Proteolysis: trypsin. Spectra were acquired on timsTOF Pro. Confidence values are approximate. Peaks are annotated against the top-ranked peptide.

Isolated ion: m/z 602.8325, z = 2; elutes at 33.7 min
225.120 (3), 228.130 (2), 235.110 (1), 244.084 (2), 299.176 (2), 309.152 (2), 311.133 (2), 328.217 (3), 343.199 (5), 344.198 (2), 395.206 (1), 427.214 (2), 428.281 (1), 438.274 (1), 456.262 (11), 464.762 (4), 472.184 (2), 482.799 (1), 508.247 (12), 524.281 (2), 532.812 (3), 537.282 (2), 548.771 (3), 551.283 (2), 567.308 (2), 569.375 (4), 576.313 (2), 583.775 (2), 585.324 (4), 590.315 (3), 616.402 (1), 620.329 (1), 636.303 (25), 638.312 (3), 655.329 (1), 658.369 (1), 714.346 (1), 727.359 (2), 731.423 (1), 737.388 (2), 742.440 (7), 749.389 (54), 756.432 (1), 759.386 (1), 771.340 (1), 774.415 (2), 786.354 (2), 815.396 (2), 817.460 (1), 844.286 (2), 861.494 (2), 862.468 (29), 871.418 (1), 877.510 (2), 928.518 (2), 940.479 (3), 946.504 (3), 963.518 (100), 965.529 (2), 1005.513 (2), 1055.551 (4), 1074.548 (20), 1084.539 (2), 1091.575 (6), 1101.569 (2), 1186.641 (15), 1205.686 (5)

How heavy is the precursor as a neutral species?
1203.650 Da, found by subtracting 1.00728 from the m/z and multiplying the difference by 2.

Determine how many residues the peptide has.
10 residues long.

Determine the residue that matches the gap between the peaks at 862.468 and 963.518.
Here the gap is 101.050, a match for threonine (T) with its residue mass of 101.048.

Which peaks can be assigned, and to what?
225.120: b_2-NH3, 343.199: b_3, 438.274: b_4-H2O, 508.247: y_4, 537.282: y_9-H2O²⁺, 636.303: y_5, 749.389: y_6, 862.468: y_7, 946.504: y_8-NH3, 963.518: y_8, 1074.548: y_9-NH3, 1091.575: y_9

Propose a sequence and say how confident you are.
LQTLLQAFDR
Chance of being right: 0.99
Runners-up: none close

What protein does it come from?
Uncharacterized protein (PDIGIT_LOCUS13595, A0A9W4URB3), residues 69 to 78.

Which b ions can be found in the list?
b3.

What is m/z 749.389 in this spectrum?
m/z 749.389 is assigned as y_6, that is, the last 6 residues (LQAFDR), charge 1+.

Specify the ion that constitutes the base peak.
m/z 963.518 = y_8; the last 8 residues (TLLQAFDR), charge 1+.